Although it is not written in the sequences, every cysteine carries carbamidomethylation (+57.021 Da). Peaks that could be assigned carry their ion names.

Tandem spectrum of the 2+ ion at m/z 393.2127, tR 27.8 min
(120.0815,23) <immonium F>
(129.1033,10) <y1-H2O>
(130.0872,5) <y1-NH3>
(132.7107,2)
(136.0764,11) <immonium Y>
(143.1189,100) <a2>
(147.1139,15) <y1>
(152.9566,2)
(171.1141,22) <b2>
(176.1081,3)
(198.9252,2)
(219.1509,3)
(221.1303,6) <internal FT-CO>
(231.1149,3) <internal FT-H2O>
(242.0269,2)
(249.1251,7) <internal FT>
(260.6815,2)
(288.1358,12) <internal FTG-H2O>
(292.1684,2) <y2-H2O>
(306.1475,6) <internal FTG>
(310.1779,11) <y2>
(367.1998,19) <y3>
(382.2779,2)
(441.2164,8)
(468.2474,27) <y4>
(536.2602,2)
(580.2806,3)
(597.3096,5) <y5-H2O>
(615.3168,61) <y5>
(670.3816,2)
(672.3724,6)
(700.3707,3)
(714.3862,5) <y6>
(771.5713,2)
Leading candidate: AVFTGYK
Probability correct: 99%
Elemental formula: C38H56N8O10
Calculated mass: 784.4119 Da
Error: -1.4 ppm
Matched intensity: 89%
Bonds covered: 6 of 6
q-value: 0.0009
Source protein: Large ribosomal subunit protein eL33 (LOC113493012, A0A7E5VE68)
Protein positions: 55-61
Species: Trichoplusia ni
Measured neutral mass: 784.411 Da
Order taken from the database: none

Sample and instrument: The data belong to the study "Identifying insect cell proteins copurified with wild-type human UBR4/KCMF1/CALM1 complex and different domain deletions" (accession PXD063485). Sample origin: Trichoplusia ni. Experimental condition: strain: High Five cells; material: purified recombinant human UBR4/KCMF1/CALM1 complex with copurified insect proteins; extract: HisTrap affinity and size-exclusion purification. Protein cleavage by trypsin. Note that the data were acquired on Orbitrap Exploris 480 with HCD fragmentation.